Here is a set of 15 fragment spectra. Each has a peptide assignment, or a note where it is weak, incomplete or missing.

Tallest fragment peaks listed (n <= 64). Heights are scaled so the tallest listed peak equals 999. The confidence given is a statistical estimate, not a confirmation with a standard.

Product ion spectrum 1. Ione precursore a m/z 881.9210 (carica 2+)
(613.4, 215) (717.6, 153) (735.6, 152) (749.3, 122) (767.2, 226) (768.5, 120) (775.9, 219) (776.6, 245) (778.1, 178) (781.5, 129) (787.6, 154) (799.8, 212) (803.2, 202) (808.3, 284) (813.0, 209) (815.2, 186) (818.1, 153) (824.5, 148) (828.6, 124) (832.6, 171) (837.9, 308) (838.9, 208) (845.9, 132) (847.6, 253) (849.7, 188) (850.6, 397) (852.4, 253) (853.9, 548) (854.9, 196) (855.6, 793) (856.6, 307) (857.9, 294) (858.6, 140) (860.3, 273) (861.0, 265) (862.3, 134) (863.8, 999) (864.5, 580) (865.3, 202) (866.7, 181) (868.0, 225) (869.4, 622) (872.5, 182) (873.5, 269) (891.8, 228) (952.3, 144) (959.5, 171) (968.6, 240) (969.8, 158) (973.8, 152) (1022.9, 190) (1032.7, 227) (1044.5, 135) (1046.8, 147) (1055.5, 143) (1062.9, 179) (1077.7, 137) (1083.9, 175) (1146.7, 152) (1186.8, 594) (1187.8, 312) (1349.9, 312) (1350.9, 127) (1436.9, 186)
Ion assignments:
613.4,y5
855.6,y7 +NQ
968.6,y8 +I
1186.8,y9 +W[+31.9898]
1349.9,y10 +Y
1436.9,y11 +S
832.6,y13(2+) +LN
856.6,y7+i
969.8,y8+i
1187.8,y9+i
1350.9,y10+i
Possible sequences:
* VLNSYW[+31.9898]INQDSTYK (confidence 0.90)
Precursor error: +3.7 ppm

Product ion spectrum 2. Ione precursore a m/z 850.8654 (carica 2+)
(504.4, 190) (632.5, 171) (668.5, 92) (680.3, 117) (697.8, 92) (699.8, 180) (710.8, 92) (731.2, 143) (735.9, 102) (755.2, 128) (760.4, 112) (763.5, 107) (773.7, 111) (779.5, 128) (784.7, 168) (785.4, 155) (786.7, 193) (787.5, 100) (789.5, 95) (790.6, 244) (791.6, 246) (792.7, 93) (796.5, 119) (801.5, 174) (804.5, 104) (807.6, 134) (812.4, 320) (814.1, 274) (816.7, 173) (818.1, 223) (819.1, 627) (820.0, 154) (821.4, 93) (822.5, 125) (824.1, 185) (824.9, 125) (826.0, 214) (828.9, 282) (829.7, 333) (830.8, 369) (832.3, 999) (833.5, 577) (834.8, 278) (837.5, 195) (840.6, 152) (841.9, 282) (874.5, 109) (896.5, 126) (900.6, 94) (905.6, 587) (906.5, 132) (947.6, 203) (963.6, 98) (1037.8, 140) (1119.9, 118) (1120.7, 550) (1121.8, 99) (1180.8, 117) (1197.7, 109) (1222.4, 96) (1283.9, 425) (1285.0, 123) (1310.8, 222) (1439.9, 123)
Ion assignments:
504.4,y4
632.5,y5 +Q
790.6,y7 +SA
905.6,y8 +N[+0.9840]
1120.7,y10 +SQ
1283.9,y11 +Y
807.6,y14(2+) +SNE
668.5,b6
796.5,b7 +Q
1197.7,b11
1310.8,b12 +L
1439.9,b13 +E
779.5,b7-NH3
906.5,y8+i
1121.8,y10+i
1285.0,y11+i
Possible sequences:
* SSNEYSQN[+0.9840]SAQLEDK (confidence 0.90)
* SSNEYSQNSAQ[+0.9840]LEDK (confidence 0.05)
Precursor error: -0.6 ppm

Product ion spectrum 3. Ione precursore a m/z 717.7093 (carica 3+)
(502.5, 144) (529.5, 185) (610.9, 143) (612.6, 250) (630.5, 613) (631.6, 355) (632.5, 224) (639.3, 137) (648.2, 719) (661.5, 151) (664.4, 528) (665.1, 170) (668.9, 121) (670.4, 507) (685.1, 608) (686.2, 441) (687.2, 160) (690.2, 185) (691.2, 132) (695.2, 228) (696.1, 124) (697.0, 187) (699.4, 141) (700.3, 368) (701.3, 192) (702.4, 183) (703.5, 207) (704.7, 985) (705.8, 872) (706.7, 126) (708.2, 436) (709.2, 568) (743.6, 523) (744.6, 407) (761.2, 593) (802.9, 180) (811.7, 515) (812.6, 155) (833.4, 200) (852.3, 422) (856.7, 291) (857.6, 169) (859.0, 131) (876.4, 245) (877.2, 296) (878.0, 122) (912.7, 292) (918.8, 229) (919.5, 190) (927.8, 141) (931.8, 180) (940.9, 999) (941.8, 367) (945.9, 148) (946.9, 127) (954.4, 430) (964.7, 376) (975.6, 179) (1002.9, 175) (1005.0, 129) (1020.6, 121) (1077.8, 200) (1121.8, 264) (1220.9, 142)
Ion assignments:
529.5,y5
630.5,y6 +T
743.6,y7 +L
856.7,y8 +L
927.8,y9 +A
833.4,y16(2+)
940.9,y19(2+) +GAS
1005.0,y20(2+) +Q
670.4,y20(3+)
612.6,b13(2+)
648.2,b14(2+) +A
704.7,b15(2+) +L
761.2,b16(2+) +L
811.7,b17(2+) +T
918.8,b19(2+) +VD
954.4,b20(2+) +A
1002.9,b21(2+) +P
857.6,y8+i
Possible sequences:
* AAQGASTAEHGELALLTVDAPK via the M+1 peak (confidence 0.90)
* AAQ[+0.9840]GASTAEHGELALLTVDAPK (confidence 0.05)

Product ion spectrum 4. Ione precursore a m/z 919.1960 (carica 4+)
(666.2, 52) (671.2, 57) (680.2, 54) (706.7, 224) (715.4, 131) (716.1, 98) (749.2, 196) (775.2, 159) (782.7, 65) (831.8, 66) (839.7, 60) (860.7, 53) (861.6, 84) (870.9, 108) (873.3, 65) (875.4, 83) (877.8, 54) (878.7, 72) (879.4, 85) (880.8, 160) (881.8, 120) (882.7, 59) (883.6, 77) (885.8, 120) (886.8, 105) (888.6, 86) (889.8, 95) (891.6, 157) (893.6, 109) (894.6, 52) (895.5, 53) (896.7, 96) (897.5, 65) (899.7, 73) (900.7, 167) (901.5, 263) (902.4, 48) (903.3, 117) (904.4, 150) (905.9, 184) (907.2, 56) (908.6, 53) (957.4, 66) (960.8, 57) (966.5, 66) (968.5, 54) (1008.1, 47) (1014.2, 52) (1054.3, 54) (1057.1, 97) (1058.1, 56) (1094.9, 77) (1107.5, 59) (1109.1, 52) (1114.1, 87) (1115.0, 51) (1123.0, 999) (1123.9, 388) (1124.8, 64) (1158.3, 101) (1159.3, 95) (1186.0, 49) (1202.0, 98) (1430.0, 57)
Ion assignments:
775.2,y15(2+)
1123.0,y22(2+)
1158.3,y23(2+) +A
1202.0,y24(2+) +S
888.6,b8
715.4,b14(2+)
968.5,b9-NH3
Possible sequences:
* ASSEEERVPATNSAPSEVAVLPQKEEGDSTAQSSGK via the M+1 peak (confidence 0.45)
* ASSEEERVPATNSAPSEVAVLPQ[+0.9840]KEEGDSTAQSSGK (confidence 0.25)
* ASSEEERVPATNSAPSEVAVLPQKEEGDSTAQ[+0.9840]SSGK (confidence 0.15)
* another sequence or form (confidence 0.15)

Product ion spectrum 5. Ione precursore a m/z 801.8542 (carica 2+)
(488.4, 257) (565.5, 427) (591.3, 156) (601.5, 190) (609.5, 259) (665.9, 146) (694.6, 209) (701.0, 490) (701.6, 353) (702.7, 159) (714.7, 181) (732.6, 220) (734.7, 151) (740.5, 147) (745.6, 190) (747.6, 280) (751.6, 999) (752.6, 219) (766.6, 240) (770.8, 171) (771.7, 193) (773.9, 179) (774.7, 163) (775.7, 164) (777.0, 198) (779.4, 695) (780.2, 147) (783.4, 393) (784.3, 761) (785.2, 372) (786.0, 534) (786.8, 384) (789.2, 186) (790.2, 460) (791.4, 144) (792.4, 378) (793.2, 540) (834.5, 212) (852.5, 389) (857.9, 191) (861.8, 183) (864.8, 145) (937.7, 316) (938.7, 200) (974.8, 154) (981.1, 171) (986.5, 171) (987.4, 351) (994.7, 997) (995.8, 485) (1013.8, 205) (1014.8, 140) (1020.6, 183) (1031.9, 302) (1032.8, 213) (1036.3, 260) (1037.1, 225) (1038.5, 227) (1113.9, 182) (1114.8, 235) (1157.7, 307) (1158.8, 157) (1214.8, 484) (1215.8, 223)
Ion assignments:
565.5,y5
694.6,y6 +E
751.6,y7 +G
937.7,y8 +W
994.7,y9 +G
1157.7,y10 +Y
1214.8,y11 +G
701.0,y12(2+) +W
609.5,b5
852.5,b7 +GW
1038.5,b9 +GE
591.3,b5-H2O
834.5,b7-H2O
1020.6,b9-H2O
793.2,precursor-H2O(2+)
752.6,y7+i
938.7,y8+i
995.8,y9+i
1158.8,y10+i
1215.8,y11+i
Possible sequences:
* N[+0.9840]SWGYGWGEGGYIR (confidence 0.95)
Precursor error: +2.5 ppm

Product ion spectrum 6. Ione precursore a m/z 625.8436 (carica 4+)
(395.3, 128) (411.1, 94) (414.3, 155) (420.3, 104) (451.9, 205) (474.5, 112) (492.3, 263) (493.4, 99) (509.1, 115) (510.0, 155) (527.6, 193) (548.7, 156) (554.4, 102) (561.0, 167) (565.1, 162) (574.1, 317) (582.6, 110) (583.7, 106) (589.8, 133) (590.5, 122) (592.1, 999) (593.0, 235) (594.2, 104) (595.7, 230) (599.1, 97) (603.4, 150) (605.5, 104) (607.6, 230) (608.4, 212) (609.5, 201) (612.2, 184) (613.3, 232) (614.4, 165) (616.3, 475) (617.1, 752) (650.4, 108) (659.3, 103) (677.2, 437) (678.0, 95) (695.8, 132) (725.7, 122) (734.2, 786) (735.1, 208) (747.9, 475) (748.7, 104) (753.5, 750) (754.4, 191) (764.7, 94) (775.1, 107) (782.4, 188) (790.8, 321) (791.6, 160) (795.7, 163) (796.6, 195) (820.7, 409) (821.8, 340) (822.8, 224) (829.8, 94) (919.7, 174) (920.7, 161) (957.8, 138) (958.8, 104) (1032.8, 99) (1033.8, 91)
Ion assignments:
820.7,y8
592.1,y11(2+) +PQH
677.2,y13(2+) +LG
734.2,y14(2+) +N
790.8,y15(2+) +L
574.1,b10(2+)
616.3,b17(3+)
Possible sequences:
* LKPM[+15.9949]TNFALNLGPQHPAAHGVLR via the M+2 peak (confidence 0.90)

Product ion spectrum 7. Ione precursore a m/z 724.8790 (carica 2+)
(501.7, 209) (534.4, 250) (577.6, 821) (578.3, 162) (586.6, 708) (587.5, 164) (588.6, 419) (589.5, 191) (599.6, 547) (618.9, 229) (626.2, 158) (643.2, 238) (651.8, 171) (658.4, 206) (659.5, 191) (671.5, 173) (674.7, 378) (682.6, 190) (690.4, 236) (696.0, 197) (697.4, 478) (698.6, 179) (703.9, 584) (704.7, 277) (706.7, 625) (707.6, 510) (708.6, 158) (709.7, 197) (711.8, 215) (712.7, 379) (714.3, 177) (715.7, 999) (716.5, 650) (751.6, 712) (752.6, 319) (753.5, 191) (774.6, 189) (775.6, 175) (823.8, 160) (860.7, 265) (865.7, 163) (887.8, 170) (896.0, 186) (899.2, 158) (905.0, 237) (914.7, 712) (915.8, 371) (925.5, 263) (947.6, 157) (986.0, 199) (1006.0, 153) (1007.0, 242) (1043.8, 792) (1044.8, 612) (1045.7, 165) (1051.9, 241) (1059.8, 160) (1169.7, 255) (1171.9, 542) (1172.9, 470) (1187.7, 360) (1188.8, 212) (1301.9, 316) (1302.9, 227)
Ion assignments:
501.7,y4
588.6,y5 +S
751.6,y6 +Y
914.7,y7 +Y
1043.8,y8 +E
1171.9,y9 +Q
586.6,y9(2+)
643.2,y10(2+) +L
534.4,b4
697.4,b5 +Y
860.7,b6 +Y
947.6,b7 +S
1301.9,b10 +QIL
715.7,precursor-H2O(2+)
589.5,y5+i
698.6,b5+i
752.6,y6+i
915.8,y7+i
1044.8,y8+i
1172.9,y9+i
1302.9,b10+i
Possible sequences:
* YLQEYYSQILK via the M+1 peak (confidence 0.99)

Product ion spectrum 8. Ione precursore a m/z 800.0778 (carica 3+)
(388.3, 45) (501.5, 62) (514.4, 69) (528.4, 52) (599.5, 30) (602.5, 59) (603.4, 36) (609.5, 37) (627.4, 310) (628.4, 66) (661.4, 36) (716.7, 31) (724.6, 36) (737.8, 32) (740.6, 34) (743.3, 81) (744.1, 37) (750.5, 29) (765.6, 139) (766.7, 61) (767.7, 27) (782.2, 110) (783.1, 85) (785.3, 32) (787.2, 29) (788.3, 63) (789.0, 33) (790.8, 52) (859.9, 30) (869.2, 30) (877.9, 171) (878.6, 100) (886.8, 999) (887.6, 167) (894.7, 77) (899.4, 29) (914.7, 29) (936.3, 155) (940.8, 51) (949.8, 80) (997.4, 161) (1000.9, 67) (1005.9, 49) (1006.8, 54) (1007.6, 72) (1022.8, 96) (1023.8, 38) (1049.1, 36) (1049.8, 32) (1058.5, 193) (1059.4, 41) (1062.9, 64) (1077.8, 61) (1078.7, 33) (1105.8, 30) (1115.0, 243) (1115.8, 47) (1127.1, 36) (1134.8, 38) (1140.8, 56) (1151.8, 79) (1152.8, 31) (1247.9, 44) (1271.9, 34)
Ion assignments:
501.5,y4
602.5,y5 +T
765.6,y6 +Y
894.7,y7 +E
1022.8,y8 +Q
1151.8,y9 +E
743.3,y12(2+) +YGL
886.8,y14(2+) +PW[+3.9949]
936.3,y15(2+) +V
1058.5,y17(2+) +DE
1115.0,y18(2+) +I
528.4,b5
627.4,b6 +V
724.6,b7 +P
914.7,b8 +W[+3.9949]
1077.8,b9 +Y
949.8,b16(2+)
609.5,b6-H2O
997.4,b17-H2O(2+)
628.4,b6+i
766.7,y6+i
1023.8,y8+i
1078.7,b9+i
1152.8,y9+i
Possible sequences:
* AVIDEVPW[+3.9949]YGLEQEYTLLQK (confidence 0.45)
* AVIDEVPW[+3.9949]YGIEQEYTLLQK (confidence 0.45)

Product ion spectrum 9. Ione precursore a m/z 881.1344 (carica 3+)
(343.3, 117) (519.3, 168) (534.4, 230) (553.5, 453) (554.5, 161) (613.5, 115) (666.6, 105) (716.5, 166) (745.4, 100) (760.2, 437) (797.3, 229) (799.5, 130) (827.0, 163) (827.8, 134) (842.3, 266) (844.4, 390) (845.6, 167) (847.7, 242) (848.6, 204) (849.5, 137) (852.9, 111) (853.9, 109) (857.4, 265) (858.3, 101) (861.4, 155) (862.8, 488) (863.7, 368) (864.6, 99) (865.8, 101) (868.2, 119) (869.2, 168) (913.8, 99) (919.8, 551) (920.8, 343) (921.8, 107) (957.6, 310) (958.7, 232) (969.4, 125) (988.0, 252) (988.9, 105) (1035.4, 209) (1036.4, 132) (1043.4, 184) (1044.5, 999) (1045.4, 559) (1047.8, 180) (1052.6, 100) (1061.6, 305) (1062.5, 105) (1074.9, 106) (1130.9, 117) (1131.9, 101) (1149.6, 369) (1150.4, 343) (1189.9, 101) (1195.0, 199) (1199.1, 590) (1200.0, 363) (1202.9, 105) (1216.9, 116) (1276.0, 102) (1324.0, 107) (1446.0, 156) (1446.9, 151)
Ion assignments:
343.3,y3 +VPK
553.5,y5 +PI
666.6,y6 +L
862.8,y8 +PV
919.8,y9 +G
1047.8,y10 +Q
1195.0,y11 +F
1324.0,y12 +Q[+0.9840]
1061.6,y20(2+)
519.3,b5
745.4,b7 +PE
844.4,b8 +V
957.6,b9 +L
1149.6,b22(2+)
1199.1,b23(2+) +V
1044.5,b20(2+) or b10
554.5,y5+i
845.6,b8+i
920.8,y9+i
958.7,b9+i
Possible sequences:
* MGDSQPEVLSTATQ[+0.9840]FQGPVLPIVPK via the M+1 peak (confidence 0.80)
* MGDSQPEVLSTATQFQGPVLPIVPK via the M+2 peak (confidence 0.10)

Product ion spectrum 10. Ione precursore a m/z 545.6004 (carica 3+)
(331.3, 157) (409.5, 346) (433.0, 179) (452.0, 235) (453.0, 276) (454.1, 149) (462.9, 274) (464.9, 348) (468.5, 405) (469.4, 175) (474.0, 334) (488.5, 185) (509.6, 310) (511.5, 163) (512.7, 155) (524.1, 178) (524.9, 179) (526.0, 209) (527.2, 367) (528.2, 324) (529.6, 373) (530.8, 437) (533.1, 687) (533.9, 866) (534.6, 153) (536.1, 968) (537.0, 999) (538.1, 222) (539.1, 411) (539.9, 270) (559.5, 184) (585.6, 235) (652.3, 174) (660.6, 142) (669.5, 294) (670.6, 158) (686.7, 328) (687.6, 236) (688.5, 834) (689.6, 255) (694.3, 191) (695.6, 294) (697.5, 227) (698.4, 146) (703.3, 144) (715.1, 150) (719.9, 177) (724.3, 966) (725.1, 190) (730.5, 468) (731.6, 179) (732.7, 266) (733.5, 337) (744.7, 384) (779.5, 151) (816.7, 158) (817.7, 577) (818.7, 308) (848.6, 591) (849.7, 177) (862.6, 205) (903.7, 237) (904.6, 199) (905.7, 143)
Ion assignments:
331.3,y3 +ALK
559.5,y5 +DL
688.5,y6 +E
453.0,y8(2+) +SE
509.6,y9(2+) +L
695.6,y12(2+) +KED
730.5,b6
474.0,b8(2+) +SE
744.7,b13(2+)
409.5,y7(2+) or b7(2+)
817.7,y7 or b7
689.6,y6+i
731.6,b6+i
Possible sequences:
* DEKEDLSEEDLALK via the M+1 peak (confidence 0.99)

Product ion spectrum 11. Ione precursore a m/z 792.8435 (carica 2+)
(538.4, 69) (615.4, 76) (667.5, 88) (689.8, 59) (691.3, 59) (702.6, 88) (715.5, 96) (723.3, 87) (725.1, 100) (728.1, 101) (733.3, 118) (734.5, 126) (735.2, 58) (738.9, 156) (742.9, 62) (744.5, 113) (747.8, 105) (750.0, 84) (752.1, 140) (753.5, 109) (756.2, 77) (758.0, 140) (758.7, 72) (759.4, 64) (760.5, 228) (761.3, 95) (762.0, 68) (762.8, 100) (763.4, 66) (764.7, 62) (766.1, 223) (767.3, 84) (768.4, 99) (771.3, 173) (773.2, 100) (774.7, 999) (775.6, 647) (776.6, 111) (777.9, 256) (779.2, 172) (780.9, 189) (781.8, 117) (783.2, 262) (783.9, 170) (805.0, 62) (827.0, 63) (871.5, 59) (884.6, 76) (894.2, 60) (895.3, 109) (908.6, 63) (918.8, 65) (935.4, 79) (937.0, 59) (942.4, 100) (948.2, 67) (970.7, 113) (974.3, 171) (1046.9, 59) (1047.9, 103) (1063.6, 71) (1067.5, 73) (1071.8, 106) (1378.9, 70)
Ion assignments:
538.4,y5
667.5,y6 +E
970.7,y9 +SSE
1071.8,y10 +T
615.4,b6
702.6,b7 +S
918.8,b9 +SE
1047.9,b10 +E
1378.9,b13 +TTE
783.9,precursor-H2O(2+)
Possible sequences:
* ALEEATSSEETTEST (confidence 0.55)
* another sequence or form (confidence 0.45)

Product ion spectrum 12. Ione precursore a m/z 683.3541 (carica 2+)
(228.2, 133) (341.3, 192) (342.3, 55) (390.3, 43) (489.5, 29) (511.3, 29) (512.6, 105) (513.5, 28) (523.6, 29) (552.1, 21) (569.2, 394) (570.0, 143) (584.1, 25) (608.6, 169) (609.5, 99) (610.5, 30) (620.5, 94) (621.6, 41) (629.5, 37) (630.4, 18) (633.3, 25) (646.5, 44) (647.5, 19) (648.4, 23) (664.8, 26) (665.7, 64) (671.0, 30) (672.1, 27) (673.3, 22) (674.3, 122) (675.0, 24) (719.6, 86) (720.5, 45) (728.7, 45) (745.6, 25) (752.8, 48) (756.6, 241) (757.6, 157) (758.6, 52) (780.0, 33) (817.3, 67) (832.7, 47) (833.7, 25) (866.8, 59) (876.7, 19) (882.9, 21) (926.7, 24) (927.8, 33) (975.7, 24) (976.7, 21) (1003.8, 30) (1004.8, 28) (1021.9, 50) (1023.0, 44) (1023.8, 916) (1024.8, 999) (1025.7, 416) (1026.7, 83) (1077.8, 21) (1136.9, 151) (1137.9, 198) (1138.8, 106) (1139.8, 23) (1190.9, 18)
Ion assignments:
390.3,y4
489.5,y5 +V
620.5,y6 +M
719.6,y7 +V
646.5,b6
621.6,y6+i
647.5,b6+i
720.5,y7+i
Possible sequences:
* FDVGNLVMVTGGR via the M+1 peak (confidence 0.75)
* another sequence or form (confidence 0.25)

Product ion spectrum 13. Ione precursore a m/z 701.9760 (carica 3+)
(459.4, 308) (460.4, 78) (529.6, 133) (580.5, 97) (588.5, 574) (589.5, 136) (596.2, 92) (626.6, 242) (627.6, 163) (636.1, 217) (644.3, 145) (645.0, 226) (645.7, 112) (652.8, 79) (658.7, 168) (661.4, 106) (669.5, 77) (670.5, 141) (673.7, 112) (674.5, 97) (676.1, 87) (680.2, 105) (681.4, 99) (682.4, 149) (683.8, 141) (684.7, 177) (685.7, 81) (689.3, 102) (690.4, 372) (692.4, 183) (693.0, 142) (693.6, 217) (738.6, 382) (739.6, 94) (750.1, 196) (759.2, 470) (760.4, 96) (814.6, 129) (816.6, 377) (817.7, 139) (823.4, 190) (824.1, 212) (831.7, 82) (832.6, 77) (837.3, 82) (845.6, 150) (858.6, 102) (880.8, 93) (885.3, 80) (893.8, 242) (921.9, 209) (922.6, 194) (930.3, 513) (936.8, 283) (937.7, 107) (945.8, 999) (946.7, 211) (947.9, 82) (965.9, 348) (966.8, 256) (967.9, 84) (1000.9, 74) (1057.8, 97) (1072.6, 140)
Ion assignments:
459.4,y4
588.5,y5 +E
816.6,y7 +N[+0.9840]L
845.6,y14(2+)
1072.6,b9
580.5,b10(2+) +S
645.0,b11(2+) +E
759.2,b13(2+) +N[+0.9840]L
823.4,b14(2+) +E
880.8,b15(2+) +N
930.3,b16(2+) +V
945.8,y16(2+) or y8
460.4,y4+i
589.5,y5+i
817.7,y7+i
Possible sequences:
* DVSIM[+15.9949]HEDESEN[+0.9840]LENVAR (confidence 0.40)
* another sequence or form (confidence 0.60)

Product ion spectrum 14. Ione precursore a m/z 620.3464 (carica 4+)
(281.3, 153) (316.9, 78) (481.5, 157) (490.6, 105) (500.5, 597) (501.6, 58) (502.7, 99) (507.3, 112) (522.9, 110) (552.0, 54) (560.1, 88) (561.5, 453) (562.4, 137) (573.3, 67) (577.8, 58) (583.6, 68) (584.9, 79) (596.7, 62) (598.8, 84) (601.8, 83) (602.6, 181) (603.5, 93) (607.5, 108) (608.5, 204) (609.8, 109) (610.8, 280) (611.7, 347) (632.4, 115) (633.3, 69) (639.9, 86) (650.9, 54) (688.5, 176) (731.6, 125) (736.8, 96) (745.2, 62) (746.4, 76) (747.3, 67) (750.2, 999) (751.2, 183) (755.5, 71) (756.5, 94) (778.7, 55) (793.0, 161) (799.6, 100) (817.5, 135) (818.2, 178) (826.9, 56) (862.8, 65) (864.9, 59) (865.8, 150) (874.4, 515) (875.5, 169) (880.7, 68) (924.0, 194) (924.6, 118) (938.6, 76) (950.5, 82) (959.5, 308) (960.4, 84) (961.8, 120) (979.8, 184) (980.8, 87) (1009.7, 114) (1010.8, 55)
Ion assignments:
561.5,y5
281.3,y5(2+)
632.4,y6 +A
316.9,y6(2+)
731.6,y7 +V
573.3,y11(2+)
750.2,y14(2+) +PEQ
500.5,y14(3+)
799.6,y15(2+) +V
880.7,b8
979.8,b9 +V
490.6,b9(2+)
817.5,b15(2+)
874.4,b16(2+) +L
924.0,b17(2+) +V
862.8,b8-H2O
961.8,b9-H2O
959.5,y9 or b18(2+)
562.4,y5+i
980.8,b9+i
Possible sequences:
* EISKPLVLVPEQGKDLVAPDSSR via the M+1 peak (confidence 0.95)

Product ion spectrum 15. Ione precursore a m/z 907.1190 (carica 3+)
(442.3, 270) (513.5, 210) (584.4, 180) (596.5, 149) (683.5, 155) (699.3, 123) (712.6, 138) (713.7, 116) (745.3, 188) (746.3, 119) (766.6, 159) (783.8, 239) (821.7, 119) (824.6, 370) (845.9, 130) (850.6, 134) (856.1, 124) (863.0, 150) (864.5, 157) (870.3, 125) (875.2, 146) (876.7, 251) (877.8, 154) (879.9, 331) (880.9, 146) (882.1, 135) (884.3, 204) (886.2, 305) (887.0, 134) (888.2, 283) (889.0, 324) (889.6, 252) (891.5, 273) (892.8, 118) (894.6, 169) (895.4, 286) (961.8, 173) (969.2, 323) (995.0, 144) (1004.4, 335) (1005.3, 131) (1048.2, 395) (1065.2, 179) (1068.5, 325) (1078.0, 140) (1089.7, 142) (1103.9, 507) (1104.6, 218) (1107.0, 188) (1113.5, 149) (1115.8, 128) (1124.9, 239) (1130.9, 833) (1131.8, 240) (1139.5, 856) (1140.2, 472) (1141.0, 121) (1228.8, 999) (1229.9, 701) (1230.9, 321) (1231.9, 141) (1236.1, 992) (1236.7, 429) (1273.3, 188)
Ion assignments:
442.3,y4
513.5,y5 +A
584.4,y6 +A
712.6,y7 +Q
1130.9,y21(2+)
1236.1,y23(2+) +PL
1004.4,b18(2+)
1103.9,b20(2+) +QA
1139.5,b21(2+) +A
824.6,y23(3+) or y16-H2O(2+)
Possible sequences:
* TM[+15.9949]PLPEDRPAPEVEEVEAQAAPAVR via the M+1 peak (confidence 0.70)
* TM[+15.9949]PLPEDRPAPEVEEVEAQ[+0.9840]AAPAVR (confidence 0.10)
* another sequence or form (confidence 0.20)

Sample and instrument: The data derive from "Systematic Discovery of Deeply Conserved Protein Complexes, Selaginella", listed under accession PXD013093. The origin of the sample is Selaginella moellendorffii. The digestion used trypsin. Spectra from Orbitrap Fusion Lumos. Fragments were measured at unit resolution, so match them within 0.5 m/z.